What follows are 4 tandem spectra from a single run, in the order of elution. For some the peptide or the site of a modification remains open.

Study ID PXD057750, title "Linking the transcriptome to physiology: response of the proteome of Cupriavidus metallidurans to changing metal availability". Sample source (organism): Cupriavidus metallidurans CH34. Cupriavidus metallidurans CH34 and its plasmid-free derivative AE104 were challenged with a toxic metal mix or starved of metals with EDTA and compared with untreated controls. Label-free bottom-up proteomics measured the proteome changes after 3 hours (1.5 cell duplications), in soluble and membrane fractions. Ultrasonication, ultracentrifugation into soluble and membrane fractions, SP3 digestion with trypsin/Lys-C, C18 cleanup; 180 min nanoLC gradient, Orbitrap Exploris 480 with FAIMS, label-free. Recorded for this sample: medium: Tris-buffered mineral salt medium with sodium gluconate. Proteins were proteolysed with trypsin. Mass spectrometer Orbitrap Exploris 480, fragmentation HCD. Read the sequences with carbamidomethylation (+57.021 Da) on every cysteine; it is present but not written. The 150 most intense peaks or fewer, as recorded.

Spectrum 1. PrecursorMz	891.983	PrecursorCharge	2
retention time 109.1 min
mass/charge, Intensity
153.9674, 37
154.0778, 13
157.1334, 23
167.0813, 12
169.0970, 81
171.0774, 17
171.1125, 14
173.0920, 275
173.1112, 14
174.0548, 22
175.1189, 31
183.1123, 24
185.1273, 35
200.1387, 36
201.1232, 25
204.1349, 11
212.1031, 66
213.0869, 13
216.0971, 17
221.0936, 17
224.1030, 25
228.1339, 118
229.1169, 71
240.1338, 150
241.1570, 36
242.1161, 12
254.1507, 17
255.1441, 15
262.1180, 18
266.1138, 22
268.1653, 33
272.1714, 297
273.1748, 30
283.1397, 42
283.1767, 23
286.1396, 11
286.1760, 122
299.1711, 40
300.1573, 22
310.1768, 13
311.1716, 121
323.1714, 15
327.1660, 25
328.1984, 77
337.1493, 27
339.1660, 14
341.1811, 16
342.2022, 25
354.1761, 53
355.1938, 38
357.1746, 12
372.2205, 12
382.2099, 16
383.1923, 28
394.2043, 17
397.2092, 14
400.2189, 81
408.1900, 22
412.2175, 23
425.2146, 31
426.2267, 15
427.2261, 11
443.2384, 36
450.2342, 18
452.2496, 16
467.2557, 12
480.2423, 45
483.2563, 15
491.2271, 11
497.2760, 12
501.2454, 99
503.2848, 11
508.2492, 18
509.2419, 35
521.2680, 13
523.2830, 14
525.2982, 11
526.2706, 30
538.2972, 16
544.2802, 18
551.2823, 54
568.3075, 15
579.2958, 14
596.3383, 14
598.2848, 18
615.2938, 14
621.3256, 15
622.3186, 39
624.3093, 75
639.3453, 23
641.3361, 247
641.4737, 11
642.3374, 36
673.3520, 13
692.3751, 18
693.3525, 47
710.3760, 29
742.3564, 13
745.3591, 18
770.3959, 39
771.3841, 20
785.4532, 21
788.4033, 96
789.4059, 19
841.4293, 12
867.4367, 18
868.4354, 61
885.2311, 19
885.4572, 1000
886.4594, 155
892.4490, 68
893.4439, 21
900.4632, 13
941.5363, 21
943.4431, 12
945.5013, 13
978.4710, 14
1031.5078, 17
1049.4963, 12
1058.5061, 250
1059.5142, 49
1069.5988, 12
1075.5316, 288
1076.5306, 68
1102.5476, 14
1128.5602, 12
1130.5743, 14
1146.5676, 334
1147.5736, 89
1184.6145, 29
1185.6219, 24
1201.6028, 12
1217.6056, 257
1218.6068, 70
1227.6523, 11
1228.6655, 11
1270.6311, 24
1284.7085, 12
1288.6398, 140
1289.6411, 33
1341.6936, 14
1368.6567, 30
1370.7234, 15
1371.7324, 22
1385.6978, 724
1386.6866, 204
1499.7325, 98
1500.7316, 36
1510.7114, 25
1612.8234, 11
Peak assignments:
| m/z | ion |
|---|---|
| 175.1189 | y1 +R |
| 272.1714 | y2 +P |
| 785.4532 | y7 |
| 941.5363 | y9 +GV |
| 1069.5988 | y10 +Q |
| 1184.6145 | y11 +D |
| 1370.7234 | y13 +SV |
| 229.1169 | b2 +VE |
| 342.2022 | b3 +L |
| 255.1441 | y2-NH3 |
| 483.2563 | y4-NH3 |
| 201.1232 | a2 |
| 273.1748 | y2 isotope |
| 1185.6219 | y11 isotope |
| 1371.7324 | y13 isotope |
Top candidate: VELASVDQGVITAIDPR, 90%
Modified residues: none; Calculated monoisotopic mass: 1781.9523 Da; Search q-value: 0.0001; Protein: Small ribosomal subunit biogenesis GTPase RsgA (rsgA, Q1LK73); Order taken from the database: V1-E2, S5-V6, G9-V10, I11-D15

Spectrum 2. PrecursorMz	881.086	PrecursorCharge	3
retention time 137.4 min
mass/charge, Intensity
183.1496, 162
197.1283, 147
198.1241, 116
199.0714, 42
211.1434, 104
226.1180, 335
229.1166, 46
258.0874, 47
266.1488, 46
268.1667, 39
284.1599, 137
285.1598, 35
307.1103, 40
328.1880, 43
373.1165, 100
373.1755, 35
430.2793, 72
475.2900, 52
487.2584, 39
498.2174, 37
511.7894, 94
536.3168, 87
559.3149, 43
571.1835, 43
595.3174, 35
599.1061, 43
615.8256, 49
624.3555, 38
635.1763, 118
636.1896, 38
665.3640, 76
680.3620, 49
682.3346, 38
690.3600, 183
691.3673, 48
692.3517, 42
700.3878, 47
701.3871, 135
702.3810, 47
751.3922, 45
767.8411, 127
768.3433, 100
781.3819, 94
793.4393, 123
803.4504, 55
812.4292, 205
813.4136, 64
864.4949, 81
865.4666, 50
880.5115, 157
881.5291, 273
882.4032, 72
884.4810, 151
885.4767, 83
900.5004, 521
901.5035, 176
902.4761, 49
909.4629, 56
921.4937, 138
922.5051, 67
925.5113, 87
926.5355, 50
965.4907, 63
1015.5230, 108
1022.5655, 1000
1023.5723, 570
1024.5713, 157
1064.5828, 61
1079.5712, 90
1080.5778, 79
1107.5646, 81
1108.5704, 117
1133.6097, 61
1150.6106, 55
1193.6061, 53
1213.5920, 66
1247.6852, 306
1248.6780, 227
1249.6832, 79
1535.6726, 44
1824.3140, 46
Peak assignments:
| m/z | ion |
|---|---|
| 430.2793 | y4 |
| 559.3149 | y5 +E |
| 690.3600 | y6 +M |
| 803.4504 | y7 +I |
| 900.5004 | y8 +P |
| 1015.5230 | y9 +D |
| 767.8411 | y13²⁺ |
| 680.3620 | b6 |
| 793.4393 | b7 +L |
| 921.4937 | b9 +AG |
| 1107.5646 | b10 +W |
| 1213.5920 | y11-CH4SO |
| 373.1165 | PCD internal |
| 487.2584 | IMEL internal |
| 635.1763 | PCDM[+15.9949]D internal |
| 691.3673 | y6 isotope |
| 768.3433 | y13²⁺ isotope |
| 901.5035 | y8 isotope |
| 922.5051 | b9 isotope |
Top candidate: AVICVHLAGWPCDM[+15.9949]DPIMELAAR, 90%
Modified residues: oxidation on M14; Calculated monoisotopic mass: 2640.2321 Da; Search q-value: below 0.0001; Protein: Aminotransferase (DegT/DnrJ/EryC1/StrS-family) (Rmet_2724, Q1LJS9); Order taken from the database: A1-H6, A8-G9, P11-M14, L20-R23

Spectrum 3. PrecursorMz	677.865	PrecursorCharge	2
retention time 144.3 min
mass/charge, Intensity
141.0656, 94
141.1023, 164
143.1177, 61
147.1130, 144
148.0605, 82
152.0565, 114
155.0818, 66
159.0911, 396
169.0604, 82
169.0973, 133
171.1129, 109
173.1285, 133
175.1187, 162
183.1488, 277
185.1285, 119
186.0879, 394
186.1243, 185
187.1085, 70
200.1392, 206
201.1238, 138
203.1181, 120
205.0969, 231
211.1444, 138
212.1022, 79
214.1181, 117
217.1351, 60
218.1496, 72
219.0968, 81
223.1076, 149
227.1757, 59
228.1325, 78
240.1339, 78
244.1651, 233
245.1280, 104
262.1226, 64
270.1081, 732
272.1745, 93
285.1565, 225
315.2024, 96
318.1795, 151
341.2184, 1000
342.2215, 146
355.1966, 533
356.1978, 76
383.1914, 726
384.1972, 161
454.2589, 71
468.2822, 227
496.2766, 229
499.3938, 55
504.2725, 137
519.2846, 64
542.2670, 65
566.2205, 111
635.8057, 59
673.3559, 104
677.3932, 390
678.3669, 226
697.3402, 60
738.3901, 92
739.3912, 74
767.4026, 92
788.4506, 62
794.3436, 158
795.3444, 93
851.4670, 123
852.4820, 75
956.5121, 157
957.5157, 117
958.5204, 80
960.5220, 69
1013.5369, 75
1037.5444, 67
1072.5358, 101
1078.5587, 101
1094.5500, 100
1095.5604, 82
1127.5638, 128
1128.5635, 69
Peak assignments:
| m/z | ion |
|---|---|
| 147.1130 | y1 +K |
| 244.1651 | y2 +P |
| 341.2184 | y3 +P |
| 738.3901 | y6 +SFY |
| 851.4670 | y7 +L |
| 1037.5444 | y8 +W |
| 205.0969 | b2 +FG |
| 318.1795 | b3 +L |
| 159.0911 | imm(W) |
| 342.2215 | y3 isotope |
| 739.3912 | y6 isotope |
Top candidate: FGLWLSFYPPK, 99%
Modified residues: none; Calculated monoisotopic mass: 1353.7121 Da; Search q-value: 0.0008; Protein: AAA+ ATPase domain-containing protein (Rmet_3116, Q1LIN8); Order taken from the database: F1-G2, S6-Y8

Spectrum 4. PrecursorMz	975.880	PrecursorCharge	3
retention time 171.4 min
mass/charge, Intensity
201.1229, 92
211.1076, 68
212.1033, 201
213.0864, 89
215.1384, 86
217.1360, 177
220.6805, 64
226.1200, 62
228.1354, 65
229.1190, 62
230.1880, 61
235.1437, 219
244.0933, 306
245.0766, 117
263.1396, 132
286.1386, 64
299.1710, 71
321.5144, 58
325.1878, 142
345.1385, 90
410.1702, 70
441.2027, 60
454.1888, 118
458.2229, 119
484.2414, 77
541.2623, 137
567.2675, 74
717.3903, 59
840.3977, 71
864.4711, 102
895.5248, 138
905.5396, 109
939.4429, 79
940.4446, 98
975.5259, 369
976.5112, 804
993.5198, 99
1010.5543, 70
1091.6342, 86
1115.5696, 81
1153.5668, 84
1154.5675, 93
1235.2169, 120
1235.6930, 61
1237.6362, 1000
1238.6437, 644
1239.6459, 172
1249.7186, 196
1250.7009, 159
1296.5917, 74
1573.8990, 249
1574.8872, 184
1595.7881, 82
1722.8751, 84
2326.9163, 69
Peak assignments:
| m/z | ion |
|---|---|
| 905.5396 | y8 |
| 1091.6342 | y10 +SV |
| 1249.7186 | y12 +SA |
| 1573.8990 | y15 +PNI |
| 215.1384 | b2 +LT |
| 458.2229 | b4 +QD |
| 201.1229 | y4-NH3²⁺ |
| 325.1878 | b3-H2O |
| 441.2027 | b4-NH3 |
Top candidate: LTQDPDTNIIKLPNISASVFQLVSAIK, 60%